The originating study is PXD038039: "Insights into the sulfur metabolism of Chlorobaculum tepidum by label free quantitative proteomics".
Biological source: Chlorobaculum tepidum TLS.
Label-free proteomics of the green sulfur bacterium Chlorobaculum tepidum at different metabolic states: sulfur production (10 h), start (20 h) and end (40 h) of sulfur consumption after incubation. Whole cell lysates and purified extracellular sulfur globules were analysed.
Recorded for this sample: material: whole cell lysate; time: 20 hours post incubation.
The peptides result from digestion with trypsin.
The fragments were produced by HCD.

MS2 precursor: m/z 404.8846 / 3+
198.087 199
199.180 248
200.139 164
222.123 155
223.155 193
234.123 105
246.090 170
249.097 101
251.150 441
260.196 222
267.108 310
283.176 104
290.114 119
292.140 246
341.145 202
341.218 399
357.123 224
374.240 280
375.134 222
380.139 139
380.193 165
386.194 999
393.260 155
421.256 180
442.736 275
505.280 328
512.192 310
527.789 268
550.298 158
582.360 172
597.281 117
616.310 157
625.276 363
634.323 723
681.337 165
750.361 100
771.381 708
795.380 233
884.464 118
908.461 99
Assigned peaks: y2 (260.196), y3 (374.240), y4 (505.280), y5 (634.323), y6 (771.381), y6(2+) (386.194), y7 (884.464), y7(2+) (442.736), y9(2+) (527.789), y5-18 (616.310), b3-18 (198.087), internal LH-28 (223.155), internal MN (246.090), internal HE-18 (249.097), internal LH (251.150), internal HE (267.108), internal EMN-18 (357.123), internal EMN (375.134), internal LHE (380.193), internal GLLH (421.256), internal HEMN (512.192)
Suggested sequence: GTGLLHEMNLK
Confidence: 99%
Modified residues: none
Elemental formula: C52H89N15O16S
Theoretical neutral mass: 1211.6332 Da
Mass error: -1.0 ppm
Cleavages seen: 7 of 10
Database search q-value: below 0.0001
Taxon: Chlorobaculum tepidum
Precursor neutral mass: 1211.632 Da